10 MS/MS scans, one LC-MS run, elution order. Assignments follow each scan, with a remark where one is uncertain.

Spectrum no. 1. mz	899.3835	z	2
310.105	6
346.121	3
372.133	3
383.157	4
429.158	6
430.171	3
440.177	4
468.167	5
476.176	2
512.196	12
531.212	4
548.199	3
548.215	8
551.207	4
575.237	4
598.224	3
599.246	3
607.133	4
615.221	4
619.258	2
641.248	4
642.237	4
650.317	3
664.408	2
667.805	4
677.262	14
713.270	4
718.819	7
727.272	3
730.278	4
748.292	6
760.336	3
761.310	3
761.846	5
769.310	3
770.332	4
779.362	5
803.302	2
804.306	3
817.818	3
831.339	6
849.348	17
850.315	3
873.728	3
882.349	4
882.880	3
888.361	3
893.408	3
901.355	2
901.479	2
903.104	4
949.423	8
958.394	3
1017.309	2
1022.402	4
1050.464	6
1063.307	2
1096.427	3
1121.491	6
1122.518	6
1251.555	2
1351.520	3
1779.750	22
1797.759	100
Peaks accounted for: y9 at 949.423, y10 at 1050.464, y11 at 1121.491, y15^2 at 770.332, b3 at 346.121, b5 at 548.215, b6 at 677.262, b7 at 748.292, b8 at 849.348, y7-H2O at 760.336, y7-NH3 at 761.310, b4-H2O at 429.158, b7-H2O at 730.278, b8-H2O at 831.339, b9-H2O at 888.361
Top hit: EESTTEATGNESQDATK (strong, 90%)

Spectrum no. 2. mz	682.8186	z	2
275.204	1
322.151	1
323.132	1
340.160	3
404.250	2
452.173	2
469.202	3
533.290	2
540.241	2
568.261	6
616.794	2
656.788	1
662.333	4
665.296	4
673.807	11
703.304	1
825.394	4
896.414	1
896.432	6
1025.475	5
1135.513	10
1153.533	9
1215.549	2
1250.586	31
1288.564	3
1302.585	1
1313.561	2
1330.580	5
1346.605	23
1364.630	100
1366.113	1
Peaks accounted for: y2 at 275.204, y3 at 404.250, y4 at 533.290, y5 at 662.333, y6 at 825.394, y7 at 896.432, y8 at 1025.475, y9 at 1153.533, y10 at 1250.586, b3 at 340.160, b4 at 469.202, b5 at 540.241, b6 at 703.304, y9-H2O at 1135.513, y9-H2O^2 at 568.261, y10-H2O^2 at 616.794, b3-H2O at 322.151, b3-NH3 at 323.132, b4-NH3 at 452.173, prec-H2O^2 at 673.807, prec at 1364.630
Top hit: NPQEAYEEEKK (very strong, 99%)

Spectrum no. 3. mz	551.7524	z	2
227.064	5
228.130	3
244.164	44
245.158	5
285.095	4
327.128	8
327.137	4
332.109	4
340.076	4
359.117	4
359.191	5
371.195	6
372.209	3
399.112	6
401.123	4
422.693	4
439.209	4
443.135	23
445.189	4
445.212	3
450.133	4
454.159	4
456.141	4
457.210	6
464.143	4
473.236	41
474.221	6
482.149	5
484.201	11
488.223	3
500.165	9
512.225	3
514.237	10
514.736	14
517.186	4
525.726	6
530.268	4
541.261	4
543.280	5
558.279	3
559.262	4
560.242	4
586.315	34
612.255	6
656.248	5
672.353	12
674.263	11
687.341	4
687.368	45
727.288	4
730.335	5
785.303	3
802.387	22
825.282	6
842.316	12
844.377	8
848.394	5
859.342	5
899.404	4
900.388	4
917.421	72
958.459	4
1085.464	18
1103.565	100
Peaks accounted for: -
Top hit: none found

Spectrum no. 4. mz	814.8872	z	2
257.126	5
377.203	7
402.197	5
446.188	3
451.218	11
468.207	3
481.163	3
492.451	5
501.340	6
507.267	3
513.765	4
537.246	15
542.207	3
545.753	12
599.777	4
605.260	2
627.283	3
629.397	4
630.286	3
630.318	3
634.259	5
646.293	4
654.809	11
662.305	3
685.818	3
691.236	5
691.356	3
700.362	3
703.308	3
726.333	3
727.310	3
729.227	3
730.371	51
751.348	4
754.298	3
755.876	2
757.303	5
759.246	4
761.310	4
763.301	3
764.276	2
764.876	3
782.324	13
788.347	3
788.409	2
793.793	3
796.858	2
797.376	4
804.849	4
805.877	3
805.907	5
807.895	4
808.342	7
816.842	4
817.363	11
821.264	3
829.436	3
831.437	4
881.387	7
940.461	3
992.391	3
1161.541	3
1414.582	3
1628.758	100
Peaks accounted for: y3 at 377.203, y6 at 730.371, y7 at 829.436, y8-H2O at 940.461, b4-H2O at 451.218, b7-H2O at 782.324, b8-H2O at 881.387, prec-H2O^2 at 805.877, prec at 1628.758
Top hit: EPIESDEVPQQETK (weak, 60%)

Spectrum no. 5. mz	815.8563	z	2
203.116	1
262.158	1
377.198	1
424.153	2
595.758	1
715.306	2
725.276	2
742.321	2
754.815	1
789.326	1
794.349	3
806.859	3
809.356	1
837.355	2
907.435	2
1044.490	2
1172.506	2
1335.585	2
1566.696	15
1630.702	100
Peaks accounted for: y3 at 377.198, y7 at 794.349, y8 at 907.435, y9 at 1044.490, y12^2 at 742.321, b3 at 424.153, b6 at 837.355, prec-H2O^2 at 806.859, prec at 1630.702
Top hit: FM[Oxidation]EYHISNTDETK (strong, 90%)

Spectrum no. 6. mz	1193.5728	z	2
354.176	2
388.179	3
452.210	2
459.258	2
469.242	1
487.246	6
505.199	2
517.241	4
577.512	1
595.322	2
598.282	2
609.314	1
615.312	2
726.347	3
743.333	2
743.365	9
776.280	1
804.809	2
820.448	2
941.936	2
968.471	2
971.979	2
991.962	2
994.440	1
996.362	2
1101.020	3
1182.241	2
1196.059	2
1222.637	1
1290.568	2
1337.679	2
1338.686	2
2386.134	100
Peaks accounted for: y11 at 1290.568, b4 at 388.179, b5 at 487.246, b6 at 615.312, b7 at 743.365, b9 at 968.471, b12 at 1337.679, y16-NH3^2 at 941.936, b5-H2O at 469.242, b6-NH3 at 598.282, b7-NH3 at 726.347, b12 13C at 1338.686
Top hit: VSSNVQQPQQQLGDMENNLEK (strong, 90%)

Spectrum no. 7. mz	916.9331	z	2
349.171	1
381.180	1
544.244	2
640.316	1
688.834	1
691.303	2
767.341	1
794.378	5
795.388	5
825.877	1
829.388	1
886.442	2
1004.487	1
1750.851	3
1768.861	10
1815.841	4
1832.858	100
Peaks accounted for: y3 at 381.180, y4 at 544.244, y6 at 829.388, y10^2 at 640.316, y11^2 at 688.834, y13^2 at 794.378, b7 at 691.303, b10 at 1004.487, prec at 1832.858
Top hit: SGTPNPHAELWVYSM[Oxidation]K (strong, 90%)

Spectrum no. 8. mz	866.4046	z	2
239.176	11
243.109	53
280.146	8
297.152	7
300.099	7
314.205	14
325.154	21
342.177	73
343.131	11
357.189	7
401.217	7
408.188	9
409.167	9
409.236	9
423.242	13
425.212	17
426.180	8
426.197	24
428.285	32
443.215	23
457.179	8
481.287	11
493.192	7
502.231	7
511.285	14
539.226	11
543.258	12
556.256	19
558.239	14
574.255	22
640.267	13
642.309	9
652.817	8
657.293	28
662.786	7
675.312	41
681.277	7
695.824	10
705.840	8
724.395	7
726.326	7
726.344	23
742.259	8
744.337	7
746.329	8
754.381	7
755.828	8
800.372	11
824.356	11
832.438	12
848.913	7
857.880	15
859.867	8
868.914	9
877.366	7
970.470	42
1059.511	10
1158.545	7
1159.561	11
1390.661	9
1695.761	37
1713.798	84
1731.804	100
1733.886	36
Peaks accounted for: y6 at 726.344, y8 at 970.470, y10 at 1158.545, y12 at 1390.661, y12^2 at 695.824, b2 at 243.109, b3 at 342.177, b5 at 574.255, b6 at 675.312, y14-H2O^2 at 800.372, b3-NH3 at 325.154, b4-H2O at 425.212, b4-NH3 at 426.197, b5-H2O at 556.256, b6-H2O at 657.293, b7-H2O at 744.337, prec-NH3^2 at 857.880, prec at 1731.804
Top hit: NQVTMTSPFMDAYVK (strong, 90%)

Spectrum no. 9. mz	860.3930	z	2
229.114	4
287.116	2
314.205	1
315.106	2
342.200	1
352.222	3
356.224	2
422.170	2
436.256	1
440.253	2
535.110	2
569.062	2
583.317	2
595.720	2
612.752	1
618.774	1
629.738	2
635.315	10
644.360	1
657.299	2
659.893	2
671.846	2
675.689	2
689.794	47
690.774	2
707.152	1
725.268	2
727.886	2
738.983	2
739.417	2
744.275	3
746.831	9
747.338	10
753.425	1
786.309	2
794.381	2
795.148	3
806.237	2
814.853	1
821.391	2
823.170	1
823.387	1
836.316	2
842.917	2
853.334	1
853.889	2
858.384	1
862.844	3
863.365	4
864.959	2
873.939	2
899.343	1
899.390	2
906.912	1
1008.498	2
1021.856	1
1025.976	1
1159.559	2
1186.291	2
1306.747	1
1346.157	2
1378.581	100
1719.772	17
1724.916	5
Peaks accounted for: y5 at 635.315, y6 at 821.391, y9^2 at 612.752, y11 at 1378.581, y11^2 at 689.794, b2 at 229.114, b3 at 342.200, b8 at 899.390, a3 at 314.205, prec at 1719.772, internal PGC[Carbamidomethyl]ENW at 744.275
Top hit: DIIPGC[Carbamidomethyl]ENWPSFER (strong, 90%)

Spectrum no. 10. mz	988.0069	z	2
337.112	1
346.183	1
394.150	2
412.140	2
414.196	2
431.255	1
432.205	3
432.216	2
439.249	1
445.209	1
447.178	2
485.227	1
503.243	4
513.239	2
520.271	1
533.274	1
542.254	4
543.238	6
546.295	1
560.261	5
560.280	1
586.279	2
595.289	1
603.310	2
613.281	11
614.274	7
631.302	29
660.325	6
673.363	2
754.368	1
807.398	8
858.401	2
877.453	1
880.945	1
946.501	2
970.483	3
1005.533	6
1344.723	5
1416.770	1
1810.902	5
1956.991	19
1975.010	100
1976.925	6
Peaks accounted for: y4 at 431.255, y5 at 546.295, y6 at 660.325, y7 at 807.398, y9 at 1005.533, y12 at 1344.723, b5 at 447.178, b6 at 560.261, b7 at 631.302, b10 at 970.483, b6-H2O at 542.254, b6-NH3 at 543.238, b7-NH3 at 614.274, b18-H2O at 1810.902, a7 at 603.310, prec at 1975.010
Top hit: QSSSGLAPEIVVFNDGNIK (strong, 90%)

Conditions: Sample origin: Saccharomyces cerevisiae. Sample conditions: strain: BY4741; material: isolated vacuoles; genotype: vps35 deletion; time: stationary phase. Cleavage enzyme: trypsin. Data acquired on timsTOF Pro.